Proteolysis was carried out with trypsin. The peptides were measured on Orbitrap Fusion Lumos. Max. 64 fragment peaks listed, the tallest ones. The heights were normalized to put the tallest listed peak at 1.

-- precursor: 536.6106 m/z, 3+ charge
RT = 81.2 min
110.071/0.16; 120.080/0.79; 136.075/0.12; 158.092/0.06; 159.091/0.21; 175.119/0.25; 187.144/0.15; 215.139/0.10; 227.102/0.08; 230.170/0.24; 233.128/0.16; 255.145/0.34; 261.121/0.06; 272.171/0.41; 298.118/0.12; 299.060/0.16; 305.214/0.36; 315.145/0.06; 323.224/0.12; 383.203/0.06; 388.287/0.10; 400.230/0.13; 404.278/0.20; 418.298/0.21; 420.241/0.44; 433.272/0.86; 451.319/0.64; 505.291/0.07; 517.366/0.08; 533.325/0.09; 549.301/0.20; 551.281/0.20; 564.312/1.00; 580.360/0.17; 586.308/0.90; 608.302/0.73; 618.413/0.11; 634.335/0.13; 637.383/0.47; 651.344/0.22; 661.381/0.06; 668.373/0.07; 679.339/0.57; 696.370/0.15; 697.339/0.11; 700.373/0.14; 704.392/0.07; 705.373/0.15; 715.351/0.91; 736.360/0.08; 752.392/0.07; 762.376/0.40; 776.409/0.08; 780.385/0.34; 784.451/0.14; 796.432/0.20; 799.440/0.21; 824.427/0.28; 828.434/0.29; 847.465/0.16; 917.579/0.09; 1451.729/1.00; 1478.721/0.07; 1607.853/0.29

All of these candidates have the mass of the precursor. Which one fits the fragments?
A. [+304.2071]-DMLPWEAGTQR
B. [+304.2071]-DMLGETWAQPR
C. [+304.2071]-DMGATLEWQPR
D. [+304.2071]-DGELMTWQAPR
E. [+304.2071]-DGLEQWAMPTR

C fits best. b and y ions that find a matching peak: 3 for A, 5 for B, 11 for C, 3 for D and 3 for E.

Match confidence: near certain, 99%
Annotation: y1-NH3 158.09, Imm-W 159.09, y1 175.12, y2-NH3 255.15, y2 272.17, cleaved tag 305.21, y3-NH3 383.20, y3 400.23, b1 420.24, b2 551.28, y4 586.31, b3 608.30, a4 651.34, b4 679.34, y5-H2O 697.34, y5 715.35, a5 752.39, b5-H2O 762.38, b5 780.39, y6 828.43